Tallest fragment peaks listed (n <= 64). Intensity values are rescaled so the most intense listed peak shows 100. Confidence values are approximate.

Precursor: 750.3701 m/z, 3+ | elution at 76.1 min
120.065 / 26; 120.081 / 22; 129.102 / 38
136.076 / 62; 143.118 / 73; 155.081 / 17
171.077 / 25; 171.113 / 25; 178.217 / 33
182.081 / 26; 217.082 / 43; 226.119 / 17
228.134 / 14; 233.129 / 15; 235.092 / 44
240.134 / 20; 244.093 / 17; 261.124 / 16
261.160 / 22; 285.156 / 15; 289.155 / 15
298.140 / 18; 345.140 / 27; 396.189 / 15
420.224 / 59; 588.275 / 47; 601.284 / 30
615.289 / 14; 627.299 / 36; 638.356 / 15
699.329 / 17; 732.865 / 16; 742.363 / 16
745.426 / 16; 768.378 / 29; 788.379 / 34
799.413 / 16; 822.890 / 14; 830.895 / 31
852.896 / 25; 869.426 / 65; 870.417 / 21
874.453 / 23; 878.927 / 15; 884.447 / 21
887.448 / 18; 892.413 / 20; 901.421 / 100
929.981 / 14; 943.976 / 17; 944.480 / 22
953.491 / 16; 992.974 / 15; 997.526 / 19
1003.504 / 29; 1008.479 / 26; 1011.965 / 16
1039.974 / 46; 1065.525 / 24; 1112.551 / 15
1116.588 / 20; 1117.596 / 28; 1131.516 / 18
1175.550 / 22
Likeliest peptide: (-17.03)-QKTGTAEM(+15.99)SSILEERILGADT - 0.99
Elemental formula: C93H157N25O37S
Error: -0.4 ppm
Bonds covered: 9 of 20
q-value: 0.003
Protein match: ATP synthase F(1) complex subunit alpha, mitochondrial (ATP5F1A, P25705)
Position in protein: 44-64
Taxon: Homo sapiens
Ion assignments: [(120.065, "y1"), (235.092, "y2"), (745.426, "y7"), (1003.504, "y9"), (1116.588, "y10"), (240.134, "b2"), (699.329, "b7"), (830.895, "b15++"), (943.976, "b17++"), (1065.525, "b20++"), (217.082, "y2-H2O"), (345.140, "y4-H2O"), (615.289, "b12-NH3++"), (878.927, "b16-NH3++"), (244.093, "int. GAD"), (944.480, "b17++ iso1")]

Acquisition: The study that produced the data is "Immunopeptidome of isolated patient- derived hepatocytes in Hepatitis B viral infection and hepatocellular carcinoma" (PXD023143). The sample under study is from Homo sapiens. Experimental condition: extract: HLA-I bound peptides (immunoprecipitation). A protease was not used on the sample before the peptides were measured. For these measurements the instrument was Orbitrap Fusion Lumos and fragmentation was done by HCD.